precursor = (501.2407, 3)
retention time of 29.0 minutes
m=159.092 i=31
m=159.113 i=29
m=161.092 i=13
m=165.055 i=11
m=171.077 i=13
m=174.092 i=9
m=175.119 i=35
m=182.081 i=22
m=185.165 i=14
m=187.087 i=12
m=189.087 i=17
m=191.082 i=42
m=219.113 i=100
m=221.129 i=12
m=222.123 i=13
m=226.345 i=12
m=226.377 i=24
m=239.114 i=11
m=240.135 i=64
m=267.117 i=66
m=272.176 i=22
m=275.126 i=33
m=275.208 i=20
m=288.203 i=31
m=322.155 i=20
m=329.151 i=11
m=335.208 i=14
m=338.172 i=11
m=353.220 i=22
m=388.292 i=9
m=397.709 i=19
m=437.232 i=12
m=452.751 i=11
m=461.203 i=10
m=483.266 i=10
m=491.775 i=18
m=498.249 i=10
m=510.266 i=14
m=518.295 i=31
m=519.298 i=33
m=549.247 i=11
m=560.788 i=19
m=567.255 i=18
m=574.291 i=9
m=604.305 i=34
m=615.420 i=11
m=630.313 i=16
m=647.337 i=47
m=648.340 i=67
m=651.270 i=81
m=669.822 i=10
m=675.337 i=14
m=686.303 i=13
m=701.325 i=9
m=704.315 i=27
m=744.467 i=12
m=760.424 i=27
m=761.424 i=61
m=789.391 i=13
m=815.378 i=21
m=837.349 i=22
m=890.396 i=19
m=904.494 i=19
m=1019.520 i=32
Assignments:
267.117	a(2)
275.208	y(2)
388.292	y(3)
452.751	y(7)^2
510.266	y(8)^2
560.788	y(9)^2
604.305	y(10)^2
615.420	y(5)
669.822	y(11)^2
744.467	y(6)
904.494	y(7)
1019.520	y(8)
Peptide call: YMSTDC(cam)ENLLKK
Certainty: very strong, 99%
Next best: none in contention
Mods: carbamidomethylation on C6
Molecular formula: C63H104N16O22S2
Error: +3.3 ppm
Bond coverage: 9 of 11
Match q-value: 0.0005
Precursor neutral mass: 1500.700 Da
Specificity: one end was not made by the enzyme
Residues the ladder does not order: N8-L9

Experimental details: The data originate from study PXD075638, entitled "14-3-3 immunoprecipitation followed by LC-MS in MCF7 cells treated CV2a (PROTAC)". Biological source: Homo sapiens. Sample details: strain: MCF7; material: cells; extract: pan-14-3-3 immunoprecipitation. Peptides were generated by digestion with trypsin. Peptides were fragmented with HCD and the spectra were recorded on Orbitrap Exploris 480.